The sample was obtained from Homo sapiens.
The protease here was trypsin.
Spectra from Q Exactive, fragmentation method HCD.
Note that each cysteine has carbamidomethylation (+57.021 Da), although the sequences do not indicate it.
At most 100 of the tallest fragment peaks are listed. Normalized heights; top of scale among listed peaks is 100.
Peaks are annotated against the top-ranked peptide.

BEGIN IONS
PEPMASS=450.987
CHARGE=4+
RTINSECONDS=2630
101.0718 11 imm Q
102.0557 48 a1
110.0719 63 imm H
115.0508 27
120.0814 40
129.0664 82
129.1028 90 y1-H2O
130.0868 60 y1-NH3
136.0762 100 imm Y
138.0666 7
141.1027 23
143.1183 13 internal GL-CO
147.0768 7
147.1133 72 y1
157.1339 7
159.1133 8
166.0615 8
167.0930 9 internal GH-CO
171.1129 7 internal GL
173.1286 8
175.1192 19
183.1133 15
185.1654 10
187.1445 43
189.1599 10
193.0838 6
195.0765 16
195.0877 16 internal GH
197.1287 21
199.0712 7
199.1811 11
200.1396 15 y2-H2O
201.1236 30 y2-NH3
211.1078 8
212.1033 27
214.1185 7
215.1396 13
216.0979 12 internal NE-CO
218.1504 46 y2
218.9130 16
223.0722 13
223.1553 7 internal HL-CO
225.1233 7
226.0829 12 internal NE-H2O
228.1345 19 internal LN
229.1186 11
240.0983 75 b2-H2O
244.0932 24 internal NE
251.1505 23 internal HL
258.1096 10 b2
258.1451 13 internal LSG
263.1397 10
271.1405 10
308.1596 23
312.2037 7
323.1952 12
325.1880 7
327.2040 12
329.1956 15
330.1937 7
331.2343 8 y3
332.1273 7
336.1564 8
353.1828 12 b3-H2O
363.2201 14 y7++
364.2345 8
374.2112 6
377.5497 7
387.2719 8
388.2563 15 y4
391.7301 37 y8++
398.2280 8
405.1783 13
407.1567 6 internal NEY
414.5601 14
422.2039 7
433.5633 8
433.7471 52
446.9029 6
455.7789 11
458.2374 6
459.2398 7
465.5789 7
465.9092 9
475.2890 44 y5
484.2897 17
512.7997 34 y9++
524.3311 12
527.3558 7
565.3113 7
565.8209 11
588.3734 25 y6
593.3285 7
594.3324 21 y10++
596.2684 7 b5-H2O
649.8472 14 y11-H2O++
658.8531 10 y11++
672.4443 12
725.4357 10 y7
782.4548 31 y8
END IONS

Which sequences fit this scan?
1. EQLNEYK(gg)GHLSGLAK (prob. 99%)

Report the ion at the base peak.
The peak at m/z 136.0762 belongs to imm Y, i.e. the immonium ion of tyrosine.

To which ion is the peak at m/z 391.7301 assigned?
The peak at m/z 391.7301 is y8++: the last 8 residues (GHLSGLAK), charge 2+.

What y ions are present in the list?
y1, y2, y3, y4, y5, y6, y7, y8, y9, y10 and y11.

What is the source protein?
Plectin (PLEC, Q15149), residues 909 to 923.